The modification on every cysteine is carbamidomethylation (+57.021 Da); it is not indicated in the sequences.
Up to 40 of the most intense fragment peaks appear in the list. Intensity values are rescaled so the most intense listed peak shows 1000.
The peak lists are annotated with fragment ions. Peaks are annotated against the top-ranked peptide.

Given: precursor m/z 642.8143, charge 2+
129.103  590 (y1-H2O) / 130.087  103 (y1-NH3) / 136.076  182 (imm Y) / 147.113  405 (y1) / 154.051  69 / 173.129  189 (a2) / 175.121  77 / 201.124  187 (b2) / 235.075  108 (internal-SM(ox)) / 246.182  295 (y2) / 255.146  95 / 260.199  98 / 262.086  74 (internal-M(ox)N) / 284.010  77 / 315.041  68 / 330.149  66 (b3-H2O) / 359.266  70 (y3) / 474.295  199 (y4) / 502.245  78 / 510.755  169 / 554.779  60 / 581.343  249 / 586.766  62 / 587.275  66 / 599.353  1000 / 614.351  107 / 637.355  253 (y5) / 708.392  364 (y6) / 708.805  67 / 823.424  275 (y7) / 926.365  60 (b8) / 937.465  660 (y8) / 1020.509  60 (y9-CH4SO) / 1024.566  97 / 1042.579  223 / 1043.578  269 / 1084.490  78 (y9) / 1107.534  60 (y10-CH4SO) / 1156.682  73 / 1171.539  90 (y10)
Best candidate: LSM(ox)NDAYDIVK
Match confidence: 99%
Calculated mass: 1283.6068 Da
Precursor error: +5.7 ppm
Taxon: Homo sapiens
Measured neutral mass: 1283.614 Da
Order taken from the database: none

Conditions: The sample originates from Homo sapiens. Fragmentation used: HCD.